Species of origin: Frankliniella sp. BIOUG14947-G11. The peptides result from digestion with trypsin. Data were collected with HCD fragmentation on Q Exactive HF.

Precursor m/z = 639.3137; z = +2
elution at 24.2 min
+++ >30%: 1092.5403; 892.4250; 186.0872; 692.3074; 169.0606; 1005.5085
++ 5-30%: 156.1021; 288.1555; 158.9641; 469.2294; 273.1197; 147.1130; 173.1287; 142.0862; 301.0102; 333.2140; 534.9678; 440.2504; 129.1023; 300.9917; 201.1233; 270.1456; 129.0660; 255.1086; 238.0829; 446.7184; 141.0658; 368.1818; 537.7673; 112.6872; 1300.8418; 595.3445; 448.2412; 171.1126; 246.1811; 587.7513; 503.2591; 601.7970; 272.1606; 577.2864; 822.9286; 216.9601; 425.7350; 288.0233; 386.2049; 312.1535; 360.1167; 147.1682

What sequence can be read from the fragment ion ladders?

The precursor is at m/z 639.3137, its charge is 2+, and its neutral mass is 1276.613 Da.

y series, read from the C-terminus, beginning at water plus a proton (19.018):
y1 147.1130: +128.0952 = K
y2 246.1811: +99.0681 = V
y3 333.2140: +87.0329 = S
y4 448.2412: +115.0272 = D
y5 577.2864: +129.0452 = E
y6 692.3074: +115.0210 = D
y 892.4250: +200.1176 = possibly L/I + S, or T + V (order not shown)
y 1005.5085: +113.0835 = L/I
y 1092.5403: +87.0318 = S
Final y -> MH+: 185.08 = possibly A + N, or G + Q (order not shown)

Starting from a proton (1.007), the b series reads from the N-terminus:
b2 186.0872: +185.0799 = possibly A + N, or G + Q (order not shown)
b3 273.1197: +87.0325 = S
b4 386.2049: +113.0852 = L/I

Combined: <185.0799>SL<200.1176>DEDSVK. These steps give only the mass of each gap. L = Leu or Ile.

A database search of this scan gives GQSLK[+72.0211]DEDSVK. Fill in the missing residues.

GQ weighs 185.080, for the gap of 185.0799.
K[+72.0211] weighs 200.116, for the gap of 200.1176.
The peptide's calculated mass is 1276.615 Da.

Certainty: 0.90
Peaks accounted for:
m/z 129.1023: y1-H2O
m/z 147.1130: y1
m/z 169.0606: b2-NH3
m/z 173.1287: SL-CO internal
m/z 186.0872: b2
m/z 201.1233: SL internal
m/z 246.1811: y2
m/z 255.1086: b3-H2O
m/z 273.1197: b3
m/z 333.2140: y3
m/z 386.2049: b4
m/z 446.7184: y7++
m/z 448.2412: y4
m/z 503.2591: y8++
m/z 537.7673: y9-H2O++
m/z 577.2864: y5
m/z 601.7970: y10-H2O++
m/z 692.3074: y6
m/z 892.4250: y7
m/z 1005.5085: y8
m/z 1092.5403: y9